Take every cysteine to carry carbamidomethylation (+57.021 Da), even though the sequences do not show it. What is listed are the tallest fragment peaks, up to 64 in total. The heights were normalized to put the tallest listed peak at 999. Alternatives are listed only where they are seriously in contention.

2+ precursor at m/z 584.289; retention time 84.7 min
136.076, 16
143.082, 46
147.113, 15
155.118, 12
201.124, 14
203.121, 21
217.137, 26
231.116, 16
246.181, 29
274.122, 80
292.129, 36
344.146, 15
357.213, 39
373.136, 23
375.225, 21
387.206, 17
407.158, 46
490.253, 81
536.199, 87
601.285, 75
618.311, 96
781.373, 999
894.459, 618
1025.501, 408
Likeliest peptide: [Carbamyl]-VMIYQDEVK, 80%
Observed mass: 1166.563 Da
Peak identities:
136.08 Y immonium
143.08 b1
147.11 y1
246.18 y2
274.12 b2
292.13 YQ internal
344.15 DEV internal
357.21 y3-H2O
373.14 QDE internal
375.23 y3
387.21 b3
407.16 YQD internal
490.25 y4
536.20 YQDE internal
601.29 y5-NH3
618.31 y5
781.37 y6
894.46 y7
1025.50 y8

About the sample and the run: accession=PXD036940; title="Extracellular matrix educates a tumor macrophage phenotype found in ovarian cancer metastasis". Sample source (organism): Homo sapiens. Decellularized tissue sections; ECM enriched, solubilized in 8 M urea, reduced, alkylated, Lys-C and trypsin digested; label-free nanoUPLC-MS/MS (Orbitrap), Mascot search. The enzyme used for digestion was trypsin. Mass spectrometer used: Q Exactive.